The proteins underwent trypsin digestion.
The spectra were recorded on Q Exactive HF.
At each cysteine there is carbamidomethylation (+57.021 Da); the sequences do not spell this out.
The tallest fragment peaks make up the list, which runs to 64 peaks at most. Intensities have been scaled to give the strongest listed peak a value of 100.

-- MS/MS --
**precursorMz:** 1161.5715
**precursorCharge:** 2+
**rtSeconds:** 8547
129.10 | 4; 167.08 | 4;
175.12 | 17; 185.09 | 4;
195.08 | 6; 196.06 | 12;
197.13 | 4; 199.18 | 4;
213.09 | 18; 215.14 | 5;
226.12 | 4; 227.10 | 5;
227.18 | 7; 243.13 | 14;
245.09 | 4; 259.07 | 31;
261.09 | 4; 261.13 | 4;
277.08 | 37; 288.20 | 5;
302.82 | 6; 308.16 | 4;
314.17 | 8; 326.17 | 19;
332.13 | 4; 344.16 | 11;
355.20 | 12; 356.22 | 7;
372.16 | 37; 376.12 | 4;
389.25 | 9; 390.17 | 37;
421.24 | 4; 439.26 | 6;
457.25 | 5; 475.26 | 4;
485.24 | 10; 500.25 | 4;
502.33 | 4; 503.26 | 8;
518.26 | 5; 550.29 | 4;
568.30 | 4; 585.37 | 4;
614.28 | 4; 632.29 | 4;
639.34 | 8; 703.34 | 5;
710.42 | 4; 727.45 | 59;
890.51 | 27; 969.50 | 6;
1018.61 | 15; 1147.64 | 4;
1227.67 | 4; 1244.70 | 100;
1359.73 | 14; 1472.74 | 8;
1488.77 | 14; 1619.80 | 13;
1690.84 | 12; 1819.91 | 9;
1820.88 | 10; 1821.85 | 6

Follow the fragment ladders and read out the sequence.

Charge 2+ and m/z 1161.5715 put the neutral mass of the precursor at 2321.128 Da.

y ions in order from the C-terminus, measured from water plus a proton (19.018):
y1 175.12: +156.10 = R
y2 288.20: +113.08 = L/I
y3 389.25: +101.05 = T
y4 502.33: +113.08 = L/I
y6 727.45: +225.12 = a gap (could be P + Q, in either order)
y7 890.51: +163.06 = Y
y8 1018.61: +128.10 = K
y9 1147.64: +129.03 = E
y10 1244.70: +97.06 = P
y11 1359.73: +115.03 = D
y12 1488.77: +129.04 = E
y13 1619.80: +131.03 = M
y14 1690.84: +71.04 = A
From the final y ion to the full peptide (MH+): 631.30 = an unresolved gap

b ions: N-terminus first, starting mass one proton (1.007):
b2 277.08: +276.07 = a gap (could be E + M(+15.99), in either order)
b3 390.17: +113.09 = L/I
b4 503.26: +113.09 = L/I
b5 632.29: +129.03 = E
b6 703.34: +71.05 = A

So far the sequence reads <gap 276.07>LLEAMEDPEKY<gap 225.12>LTLR, with masses in place of the unread parts. L = Leu or Ile.

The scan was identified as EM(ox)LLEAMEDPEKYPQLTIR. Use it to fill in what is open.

EM(ox) weighs 276.078, for the gap of 276.07.
PQ weighs 225.111, for the gap of 225.12.
The peptide's calculated mass is 2321.128 Da.

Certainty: 99%
Ions assigned: 175.12 is y1, 288.20 is y2, 389.25 is y3, 502.33 is y4, 727.45 is y6, 890.51 is y7, 1018.61 is y8, 1147.64 is y9, 1244.70 is y10, 1359.73 is y11, 1488.77 is y12, 1619.80 is y13, 1690.84 is y14, 1819.91 is y15, 277.08 is b2, 390.17 is b3, 503.26 is b4, 632.29 is b5, 703.34 is b6, 710.42 is y6-NH3, 1227.67 is y10-NH3, 213.09 is b2-CH4SO, 259.07 is b2-H2O, 326.17 is b3-CH4SO, 372.16 is b3-H2O, 439.26 is b4-CH4SO, 485.24 is b4-H2O, 568.30 is b5-CH4SO, 614.28 is b5-H2O, 639.34 is b6-CH4SO, 475.26 is a4, 197.13 is int LT-H2O, 199.18 is int LL-CO, 215.14 is int LT, 226.12 is int PQ, 227.10 is int PE, 227.18 is int LL, 243.13 is int LE, 261.09 is int ME, 261.13 is int M(ox)L, 314.17 is int LEA, 332.13 is int EAM, 355.20 is int PEK, 356.22 is int LLE, 376.12 is int MED, 518.26 is int PEKY